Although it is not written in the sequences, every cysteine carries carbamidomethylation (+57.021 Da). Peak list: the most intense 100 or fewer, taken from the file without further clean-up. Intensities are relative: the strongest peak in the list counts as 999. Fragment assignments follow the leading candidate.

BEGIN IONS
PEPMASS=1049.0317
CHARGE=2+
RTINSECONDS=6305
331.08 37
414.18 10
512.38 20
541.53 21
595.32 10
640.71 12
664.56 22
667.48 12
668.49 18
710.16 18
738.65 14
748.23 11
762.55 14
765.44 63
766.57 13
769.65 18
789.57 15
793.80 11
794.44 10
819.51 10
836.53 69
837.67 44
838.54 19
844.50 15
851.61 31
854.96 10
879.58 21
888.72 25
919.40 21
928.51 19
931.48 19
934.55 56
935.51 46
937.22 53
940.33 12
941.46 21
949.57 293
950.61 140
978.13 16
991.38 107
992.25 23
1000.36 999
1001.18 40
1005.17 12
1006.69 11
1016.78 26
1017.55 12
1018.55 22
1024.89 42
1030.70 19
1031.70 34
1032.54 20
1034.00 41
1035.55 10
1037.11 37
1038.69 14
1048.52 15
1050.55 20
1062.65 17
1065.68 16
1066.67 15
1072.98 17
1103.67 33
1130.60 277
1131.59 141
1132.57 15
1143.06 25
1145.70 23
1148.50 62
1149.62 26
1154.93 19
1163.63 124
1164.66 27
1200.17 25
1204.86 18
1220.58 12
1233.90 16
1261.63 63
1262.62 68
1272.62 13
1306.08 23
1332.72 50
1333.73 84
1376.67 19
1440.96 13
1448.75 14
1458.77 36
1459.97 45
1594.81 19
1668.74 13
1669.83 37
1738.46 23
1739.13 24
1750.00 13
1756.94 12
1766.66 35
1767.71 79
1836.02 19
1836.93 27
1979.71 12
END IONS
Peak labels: y3 +SPK (331.08), y5 +PL (541.53), y7 +GS(+79.97) (765.44), y8 +A (836.53), y9 +L (949.57), y11 +TI (1163.63), y12 +V (1262.62), y13 +A (1333.73), y18++ (937.22), b9 (934.55), b11 +TI (1148.50), b12 +L (1261.63), b13 +A (1332.72), y7-H3PO4 (667.48), y9-H3PO4 (851.61), y11-H3PO4 (1065.68), y11-H2O (1145.70), b10-NH3 (1018.55), b11-H2O (1130.60), b15-H3PO4 (1458.77), b18-NH3 (1836.93), parent-H3PO4++ (1000.36), y7 M+1 (766.57), y8 M+1 (837.67), y9 M+1 (950.61), b11 M+1 (1149.62)
Suggested sequence: (-17.03)-QIPTPEDAVTILAGS(+79.97)PLSPK - 90%; or (-17.03)-QIPTPEDAVTILAGSPLS(+79.97)PK - 5%
Modifications: cyclisation to pyroglutamate on the N-terminus and phosphorylation on S15 | Calculated monoisotopic mass: 2096.0443 Da | Mass error: +2.2 ppm | Explained intensity: 61% | Protein match: Nascent polypeptide-associated complex subunit alpha, muscle-specific form (Naca, P70670) | Protein positions: 1160-1179 | Taxon: Mus musculus | Observed mass: 2096.049 Da

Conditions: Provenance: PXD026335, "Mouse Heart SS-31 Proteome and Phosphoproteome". Source species: Mus musculus. The sample: material: heart; extract: phosphopeptide enrichment (Fe-IMAC); method: LTQ Orbitrap Velos, CID ion trap MS/MS. Protein cleavage by trypsin. How were the ions fragmented? By CID. Low-resolution MS/MS; allow 0.5 m/z on fragment masses.